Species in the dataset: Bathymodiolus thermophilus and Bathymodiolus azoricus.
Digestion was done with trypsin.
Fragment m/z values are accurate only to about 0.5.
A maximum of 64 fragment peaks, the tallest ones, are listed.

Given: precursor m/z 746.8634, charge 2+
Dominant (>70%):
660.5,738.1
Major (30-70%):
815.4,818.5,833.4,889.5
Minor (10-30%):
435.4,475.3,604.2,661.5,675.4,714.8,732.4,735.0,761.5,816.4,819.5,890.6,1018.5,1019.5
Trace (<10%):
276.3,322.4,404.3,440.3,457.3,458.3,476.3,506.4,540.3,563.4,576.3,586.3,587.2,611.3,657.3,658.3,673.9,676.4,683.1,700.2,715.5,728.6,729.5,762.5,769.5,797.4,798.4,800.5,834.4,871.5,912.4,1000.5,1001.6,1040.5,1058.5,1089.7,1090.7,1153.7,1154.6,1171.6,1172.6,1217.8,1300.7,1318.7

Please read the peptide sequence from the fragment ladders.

Precursor m/z = 746.8634, charge = 2+, neutral mass = 1491.712 Da.

From a start of water plus a proton (19.018), the y ions read from the C-terminal end:
y2 322.4: +303.4 = a gap, perhaps F + R, or M(+15.99) + R
y3 435.4: +113.0 = L/I
y4 506.4: +71.0 = A
y5 563.4: +57.0 = G
y6 660.5: +97.1 = P
y7 761.5: +101.0 = T
y8 818.5: +57.0 = G
y9 889.5: +71.0 = A
y10 1018.5: +129.0 = E
y11 1089.7: +71.2 = A
y12 1217.8: +128.1 = K/Q
What remains between the final y ion and the whole peptide (MH+)? 274.9 = a gap, perhaps F + K/Q, or K/Q + M(+15.99)

Stepping through the b ions from the N-terminus, beginning from a proton (1.007):
b 276.3: +275.3 = a gap, perhaps F + K/Q, or K/Q + M(+15.99)
b 404.3: +128.0 = K/Q
b 475.3: +71.0 = A
b 604.2: +128.9 = E
b 675.4: +71.2 = A
b 732.4: +57.0 = G
b 833.4: +101.0 = T
b 1058.5: +225.1 = a gap, perhaps K/Q + P
b 1171.6: +113.1 = L/I
b 1318.7: +147.1 = F
From the final b ion to the whole peptide (MH+ minus water): 156.0 = R

From these steps alone: {275.3}(K/Q)AEAGTPGALFR. Leu and Ile weigh the same, so both are written L.

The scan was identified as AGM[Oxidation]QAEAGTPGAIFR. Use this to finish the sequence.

- AGM[Oxidation]: calculated 275.094, observed 275.3
Its calculated mass is 1491.714 Da, and the precursor gives 1491.712.

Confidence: very strong
Annotation: 660.5 = y6+, 738.1 = precursor-H2O++, 818.5 = y8+, 815.4 = b9-H2O+, 889.5 = y9+, 833.4 = b9+, 675.4 = b7+, 1018.5 = y10+, 661.5 = y6+ M+1, 819.5 = y8+ M+1, 890.6 = y9+ M+1, 761.5 = y7+, 732.4 = b8+, 604.2 = b6+, 1019.5 = y10+ M+1, 475.3 = b5+, 435.4 = y3+, 657.3 = b7-H2O+, 1171.6 = b13+, 322.4 = y2+, 834.4 = b9+ M+1, 1089.7 = y11+, 800.5 = y8-H2O+, 683.1 = y13++, 1000.5 = y10-H2O+, 1058.5 = b12+, 458.3 = b5-NH3+, 762.5 = y7+ M+1, 404.3 = b4+, 1040.5 = b12-H2O+, 276.3 = b3+, 586.3 = b6-H2O+, 1090.7 = y11+ M+1, 563.4 = y5+, 871.5 = y9-H2O+, 1172.6 = b13+ M+1, 676.4 = b7+ M+1, 1217.8 = y12+, 1153.7 = b13-H2O+, 457.3 = b5-H2O+, 476.3 = b5+ M+1, 576.3 = a6+, 1300.7 = b14-H2O+, 506.4 = y4+, 1318.7 = b14+, 912.4 = b10-H2O+